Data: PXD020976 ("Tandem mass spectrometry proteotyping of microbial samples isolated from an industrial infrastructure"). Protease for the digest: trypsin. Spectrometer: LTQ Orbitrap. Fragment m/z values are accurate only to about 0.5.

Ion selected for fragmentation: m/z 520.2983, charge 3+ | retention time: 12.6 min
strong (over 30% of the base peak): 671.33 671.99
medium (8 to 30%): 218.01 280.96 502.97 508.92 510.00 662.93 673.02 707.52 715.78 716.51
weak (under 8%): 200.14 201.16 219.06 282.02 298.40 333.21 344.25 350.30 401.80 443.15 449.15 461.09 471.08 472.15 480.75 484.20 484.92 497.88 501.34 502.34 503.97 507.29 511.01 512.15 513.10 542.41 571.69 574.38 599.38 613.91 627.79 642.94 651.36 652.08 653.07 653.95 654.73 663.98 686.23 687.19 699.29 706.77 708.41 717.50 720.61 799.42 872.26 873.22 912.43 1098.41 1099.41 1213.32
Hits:
1. KQGATLSADLLKDAK (secure)
Modified residues: none; Molecular formula: C67H119N19O23; Precursor mass error: +0.3 ppm; Intensity explained: 34%; Backbone bonds with an ion: 9 of 14; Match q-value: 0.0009; Order not fixed by the main ion series: G3-L6, A8-D9, A14-K15
Assignments:
mz,ion
671.33,b13^2
715.78,y14^2
218.01,y2
652.08,y13^2
686.23,b7
461.09,y4
872.26,b9
574.38,y5
480.75,y9^2
200.14,y2-H2O
613.91,b12^2
687.19,b7 isotope
873.22,b9 isotope